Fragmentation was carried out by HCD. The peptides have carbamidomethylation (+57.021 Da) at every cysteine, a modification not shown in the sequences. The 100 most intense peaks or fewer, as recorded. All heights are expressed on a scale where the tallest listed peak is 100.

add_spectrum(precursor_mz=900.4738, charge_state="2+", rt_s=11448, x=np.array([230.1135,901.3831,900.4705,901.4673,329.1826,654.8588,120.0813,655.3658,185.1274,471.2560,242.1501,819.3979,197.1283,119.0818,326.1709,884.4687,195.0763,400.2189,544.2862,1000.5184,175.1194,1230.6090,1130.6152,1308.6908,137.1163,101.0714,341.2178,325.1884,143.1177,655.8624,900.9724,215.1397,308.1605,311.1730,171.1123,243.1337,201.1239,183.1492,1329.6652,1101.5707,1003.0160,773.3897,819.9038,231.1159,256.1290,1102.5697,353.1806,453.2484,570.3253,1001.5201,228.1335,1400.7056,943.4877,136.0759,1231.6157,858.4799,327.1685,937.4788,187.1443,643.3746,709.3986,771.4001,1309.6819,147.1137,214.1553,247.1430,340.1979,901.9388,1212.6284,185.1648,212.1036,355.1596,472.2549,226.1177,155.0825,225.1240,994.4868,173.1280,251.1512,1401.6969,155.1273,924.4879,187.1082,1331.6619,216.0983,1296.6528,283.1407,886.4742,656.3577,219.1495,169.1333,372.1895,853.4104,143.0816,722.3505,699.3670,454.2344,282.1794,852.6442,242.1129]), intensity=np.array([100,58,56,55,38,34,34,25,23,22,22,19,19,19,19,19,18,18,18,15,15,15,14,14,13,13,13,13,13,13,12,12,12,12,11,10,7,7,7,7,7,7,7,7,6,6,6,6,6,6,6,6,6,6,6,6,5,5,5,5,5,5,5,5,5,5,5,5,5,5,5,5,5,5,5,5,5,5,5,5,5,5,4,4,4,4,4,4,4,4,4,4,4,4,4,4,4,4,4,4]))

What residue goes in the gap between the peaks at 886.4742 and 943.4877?
The gap is 57.0135, which matches glycine (G), residue mass 57.0215.

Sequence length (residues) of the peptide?
18 residues in total.

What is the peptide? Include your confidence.
1. TQVAAVETGGITQHIGAF: 99%

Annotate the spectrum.
101.07 Imm-Q; 120.08 Imm-F; 212.10 b(2)-18; 216.10 internal TGG; 228.13 internal GGI; 230.11 b(2); 231.12 b(2) iso1; 242.15 internal VAA; 311.17 b(3)-18; 329.18 b(3); 341.22 internal VAAV; 400.22 b(4); 453.25 b(5)-18; 454.23 b(5)-17; 471.26 b(5); 472.25 b(5) iso1; 544.29 y(5); 570.33 b(6); 699.37 b(7); 773.39 y(7); 886.47 y(8); 900.47 parent^2+; 900.97 parent^2+ iso1; 943.49 y(9); 1000.52 y(10); 1001.52 y(10) iso1; 1101.57 y(11); 1102.57 y(11) iso1; 1230.61 y(12); 1231.62 y(12) iso1; 1329.67 y(13); 1400.71 y(14); 1401.70 y(14) iso1

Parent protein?
Translation initiation factor IF-2, mitochondrial (MTIF2, P46199), residues 203 to 220.